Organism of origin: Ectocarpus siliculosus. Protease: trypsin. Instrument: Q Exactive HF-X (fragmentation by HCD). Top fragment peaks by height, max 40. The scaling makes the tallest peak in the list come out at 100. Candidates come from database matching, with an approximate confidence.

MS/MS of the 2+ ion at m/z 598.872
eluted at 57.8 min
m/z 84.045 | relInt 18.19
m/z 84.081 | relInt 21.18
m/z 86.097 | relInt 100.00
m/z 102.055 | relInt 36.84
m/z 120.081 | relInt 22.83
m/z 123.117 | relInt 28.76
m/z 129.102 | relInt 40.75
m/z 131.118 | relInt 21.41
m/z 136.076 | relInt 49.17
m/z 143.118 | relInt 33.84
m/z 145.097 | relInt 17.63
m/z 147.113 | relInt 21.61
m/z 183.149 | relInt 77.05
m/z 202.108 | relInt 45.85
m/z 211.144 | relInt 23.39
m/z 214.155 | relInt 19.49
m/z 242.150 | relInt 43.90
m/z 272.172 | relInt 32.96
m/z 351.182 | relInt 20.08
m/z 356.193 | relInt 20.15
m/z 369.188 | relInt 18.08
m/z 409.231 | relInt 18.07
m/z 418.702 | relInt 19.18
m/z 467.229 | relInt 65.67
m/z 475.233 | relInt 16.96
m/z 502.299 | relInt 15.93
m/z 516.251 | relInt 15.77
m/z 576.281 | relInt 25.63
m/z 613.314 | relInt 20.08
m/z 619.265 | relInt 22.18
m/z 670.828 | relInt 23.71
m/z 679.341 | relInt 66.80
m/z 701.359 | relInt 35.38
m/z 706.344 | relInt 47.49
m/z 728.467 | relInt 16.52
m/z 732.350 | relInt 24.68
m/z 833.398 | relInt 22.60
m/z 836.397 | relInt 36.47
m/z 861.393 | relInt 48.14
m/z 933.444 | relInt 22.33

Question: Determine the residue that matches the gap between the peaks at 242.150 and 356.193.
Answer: The gap amounts to 114.043; the matching residue is asparagine (N) at residue mass 114.043.

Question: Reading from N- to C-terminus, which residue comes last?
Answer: The residue is lysine (K).

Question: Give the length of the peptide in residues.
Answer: 10 residues in total.

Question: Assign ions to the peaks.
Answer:
147.113 y1
502.299 y4
728.467 y6
242.150 b2
356.193 b3
129.102 y1-H2O
214.155 a2
84.045 Q-NH3 immonium
84.081 K-NH3 immonium
86.097 L/I immonium

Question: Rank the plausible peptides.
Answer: LQNIIILQNK
Probability correct: 99%
Alternatives: nothing close

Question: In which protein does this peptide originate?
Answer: protein-synthesizing GTPase (EIF2S3, D8LMY1), residues 158 to 167.

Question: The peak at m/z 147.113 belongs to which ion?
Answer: m/z 147.113 is labelled y1, which refers to the last residue (K), charge 1+.

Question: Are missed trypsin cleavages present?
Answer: Missed cleavages: none.